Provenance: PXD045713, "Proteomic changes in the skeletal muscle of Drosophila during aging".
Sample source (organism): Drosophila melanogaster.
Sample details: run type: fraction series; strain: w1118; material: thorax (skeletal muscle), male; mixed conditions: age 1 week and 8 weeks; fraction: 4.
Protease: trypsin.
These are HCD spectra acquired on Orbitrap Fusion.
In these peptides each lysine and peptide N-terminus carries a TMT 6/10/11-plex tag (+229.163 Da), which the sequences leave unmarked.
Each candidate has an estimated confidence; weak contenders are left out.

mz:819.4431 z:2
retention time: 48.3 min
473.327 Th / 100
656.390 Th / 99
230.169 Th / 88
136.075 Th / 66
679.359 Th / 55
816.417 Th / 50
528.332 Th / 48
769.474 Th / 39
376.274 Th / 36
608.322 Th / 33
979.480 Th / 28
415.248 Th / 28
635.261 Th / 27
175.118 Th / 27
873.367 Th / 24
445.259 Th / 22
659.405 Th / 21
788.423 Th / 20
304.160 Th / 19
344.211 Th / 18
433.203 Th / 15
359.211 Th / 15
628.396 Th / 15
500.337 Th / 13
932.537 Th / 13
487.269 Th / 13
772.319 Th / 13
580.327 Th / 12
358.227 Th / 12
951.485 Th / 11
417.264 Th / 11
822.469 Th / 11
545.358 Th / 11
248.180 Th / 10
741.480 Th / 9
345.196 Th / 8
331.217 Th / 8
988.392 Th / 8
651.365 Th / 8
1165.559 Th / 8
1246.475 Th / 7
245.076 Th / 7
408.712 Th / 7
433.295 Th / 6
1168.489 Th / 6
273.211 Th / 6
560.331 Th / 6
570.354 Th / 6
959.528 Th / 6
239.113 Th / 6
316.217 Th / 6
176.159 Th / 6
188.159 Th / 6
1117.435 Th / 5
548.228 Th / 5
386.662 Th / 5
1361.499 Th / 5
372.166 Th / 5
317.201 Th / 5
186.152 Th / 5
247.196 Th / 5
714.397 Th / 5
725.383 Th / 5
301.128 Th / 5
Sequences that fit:
1. NTYAHYWPK (99%)
Modifications: only the fixed ones
Formula: C73[13C]8H114N16[15N]2O18
Calculated mass: 1636.8768 Da
Explained intensity: 52%
Bond coverage: 8 of 8
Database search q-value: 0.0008
Precursor neutral mass: 1636.872 Da
Marked peaks: 136.075 = imm Y | 230.169 = cleaved tag | 301.128 = internal HY | 316.217 = a1 | 344.211 = b1 | 372.166 = internal YAH | 376.274 = y1 | 408.712 = b5++ | 417.264 = a2 | 445.259 = b2 | 473.327 = y2 | 580.327 = a3 | 608.322 = b3 | 651.365 = a4 | 659.405 = y3 | 679.359 = b4 | 788.423 = a5 | 816.417 = b5 | 822.469 = y4 | 951.485 = a6 | 959.528 = y5 | 979.480 = b6 | 1165.559 = b7